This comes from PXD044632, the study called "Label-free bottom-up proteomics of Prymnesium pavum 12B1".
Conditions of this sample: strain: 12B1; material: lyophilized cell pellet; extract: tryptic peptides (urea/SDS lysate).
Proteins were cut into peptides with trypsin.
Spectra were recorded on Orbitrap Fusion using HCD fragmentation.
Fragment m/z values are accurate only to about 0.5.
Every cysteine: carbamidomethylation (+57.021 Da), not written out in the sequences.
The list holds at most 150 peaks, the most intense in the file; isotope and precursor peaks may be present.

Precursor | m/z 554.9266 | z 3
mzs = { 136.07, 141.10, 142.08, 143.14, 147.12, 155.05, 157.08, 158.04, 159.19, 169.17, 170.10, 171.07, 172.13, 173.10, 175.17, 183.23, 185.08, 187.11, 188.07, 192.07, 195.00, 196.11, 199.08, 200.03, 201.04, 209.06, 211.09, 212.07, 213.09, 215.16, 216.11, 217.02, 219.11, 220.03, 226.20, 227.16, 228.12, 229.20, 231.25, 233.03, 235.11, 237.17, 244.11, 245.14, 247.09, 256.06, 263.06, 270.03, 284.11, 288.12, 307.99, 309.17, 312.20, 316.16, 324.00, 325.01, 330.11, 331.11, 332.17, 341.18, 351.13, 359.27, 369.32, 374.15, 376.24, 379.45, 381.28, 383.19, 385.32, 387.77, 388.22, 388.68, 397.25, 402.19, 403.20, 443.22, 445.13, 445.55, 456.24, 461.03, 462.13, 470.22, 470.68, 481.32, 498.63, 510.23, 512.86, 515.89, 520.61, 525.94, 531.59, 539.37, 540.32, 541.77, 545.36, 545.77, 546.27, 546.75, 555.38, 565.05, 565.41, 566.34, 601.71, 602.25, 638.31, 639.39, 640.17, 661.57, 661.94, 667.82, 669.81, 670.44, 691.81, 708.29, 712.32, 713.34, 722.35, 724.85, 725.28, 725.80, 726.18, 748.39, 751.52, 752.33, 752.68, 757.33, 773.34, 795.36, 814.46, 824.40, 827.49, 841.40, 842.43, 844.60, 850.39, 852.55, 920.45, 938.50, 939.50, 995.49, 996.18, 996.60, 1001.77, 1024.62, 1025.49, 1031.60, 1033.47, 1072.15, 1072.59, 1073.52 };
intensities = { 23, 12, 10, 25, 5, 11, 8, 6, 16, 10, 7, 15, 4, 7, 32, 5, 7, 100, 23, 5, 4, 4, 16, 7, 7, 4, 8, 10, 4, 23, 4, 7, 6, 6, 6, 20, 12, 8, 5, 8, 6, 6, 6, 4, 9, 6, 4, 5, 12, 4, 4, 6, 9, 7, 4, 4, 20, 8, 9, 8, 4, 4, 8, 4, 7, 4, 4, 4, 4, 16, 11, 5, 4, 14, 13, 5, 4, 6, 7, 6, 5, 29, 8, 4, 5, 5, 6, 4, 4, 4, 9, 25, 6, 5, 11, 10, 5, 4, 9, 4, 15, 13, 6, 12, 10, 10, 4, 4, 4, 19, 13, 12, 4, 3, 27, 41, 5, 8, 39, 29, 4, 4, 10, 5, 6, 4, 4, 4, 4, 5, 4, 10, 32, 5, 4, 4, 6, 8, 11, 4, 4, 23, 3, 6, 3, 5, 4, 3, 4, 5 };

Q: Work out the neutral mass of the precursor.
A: Neutral mass = 3 × (m/z − 1.00728) = 1661.758 Da.

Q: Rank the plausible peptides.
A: DVDMIAEDIRENSR
Reliability: 99%

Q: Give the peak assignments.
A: 187.11 a2 | 725.28 y12++ | 175.17 y1 | 215.16 b2 | 330.11 b3 | 667.82 y11++ | 387.77 b7++ or y6++ | 602.25 y10++ | 545.36 y9++ | 312.20 b3-H2O | 376.24 y3

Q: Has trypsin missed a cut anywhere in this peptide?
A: 1, namely after R10.

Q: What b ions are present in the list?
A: b2 and b3.

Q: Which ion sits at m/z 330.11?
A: The signal at m/z 330.11 corresponds to b3, namely the first 3 residues (DVD), charge 1+.

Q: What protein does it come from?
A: RNA helicase (AB1Y20_017704, A0AB34JP82), residues 369 to 382.